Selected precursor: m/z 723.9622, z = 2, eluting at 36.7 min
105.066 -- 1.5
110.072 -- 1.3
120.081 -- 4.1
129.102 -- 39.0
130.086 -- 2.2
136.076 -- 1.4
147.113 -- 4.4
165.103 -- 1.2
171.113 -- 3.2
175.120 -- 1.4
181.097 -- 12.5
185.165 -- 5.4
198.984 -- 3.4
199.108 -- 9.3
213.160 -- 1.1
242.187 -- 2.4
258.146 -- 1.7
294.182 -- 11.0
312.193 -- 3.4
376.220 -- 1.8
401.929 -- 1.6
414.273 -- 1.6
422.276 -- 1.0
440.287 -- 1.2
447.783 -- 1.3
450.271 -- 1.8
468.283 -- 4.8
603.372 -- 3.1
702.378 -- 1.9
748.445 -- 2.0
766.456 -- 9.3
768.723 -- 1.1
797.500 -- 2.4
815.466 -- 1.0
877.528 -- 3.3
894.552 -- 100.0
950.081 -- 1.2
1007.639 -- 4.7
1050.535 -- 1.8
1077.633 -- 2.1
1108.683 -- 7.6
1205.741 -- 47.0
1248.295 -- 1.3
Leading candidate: IKPTIPGGRLPAVK
Assignment confidence: near certain, 99%
Precursor error: +1.1 ppm; Intensity explained: 83%; Order taken from the database: I1-K2, G7-L10, P11-V13
Fragment matches:
- y1-18, 129.102
- y1-17, 130.086
- y1, 147.113
- internal AV, 171.113
- internal PT-18, 181.097
- internal PT, 199.108
- b2, 242.187
- internal PTI-18, 294.182
- internal PTI, 312.193
- y4, 414.273
- b4-18, 422.276
- b4, 440.287
- y9^2, 447.783
- y12^2, 603.372
- y8, 797.500
- y9-17, 877.528
- y9, 894.552
- y10, 1007.639
- y11, 1108.683
- y12, 1205.741

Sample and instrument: The biological material was derived from Schistosoma mansoni. Sample details: material: esophageal fragment; time: adult, 45 days after mouse infection. The proteins underwent trypsin digestion.